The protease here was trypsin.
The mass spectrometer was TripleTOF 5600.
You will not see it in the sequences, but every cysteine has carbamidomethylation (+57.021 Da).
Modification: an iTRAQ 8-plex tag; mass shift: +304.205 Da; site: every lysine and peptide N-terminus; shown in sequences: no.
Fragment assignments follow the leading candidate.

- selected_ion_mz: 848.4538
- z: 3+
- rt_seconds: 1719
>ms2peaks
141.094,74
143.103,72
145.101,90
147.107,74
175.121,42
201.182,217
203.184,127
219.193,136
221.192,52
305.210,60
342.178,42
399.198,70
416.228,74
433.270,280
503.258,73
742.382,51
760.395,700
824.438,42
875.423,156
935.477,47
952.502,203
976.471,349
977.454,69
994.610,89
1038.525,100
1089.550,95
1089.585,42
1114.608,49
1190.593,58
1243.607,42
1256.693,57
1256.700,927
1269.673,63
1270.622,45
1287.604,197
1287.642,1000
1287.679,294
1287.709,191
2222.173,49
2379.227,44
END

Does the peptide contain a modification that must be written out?
No reportable modification.

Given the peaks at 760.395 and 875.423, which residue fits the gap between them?
Observed 115.028, residue mass 115.027, matched to aspartate (D).

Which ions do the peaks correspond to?
1287.642 y13
1256.700 b5
760.395 y8
976.471 y10
433.270 b1
875.423 y9
1089.550 y11
994.610 b3
416.228 y4
503.258 y5
399.198 y4-NH3
305.210 cleaved tag
1190.593 y12
742.382 y8-H2O
1270.622 y13-NH3
342.178 y3-NH3
175.121 y1

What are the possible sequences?
QKEFDPTITDGSLSGPSR
Match probability: 99%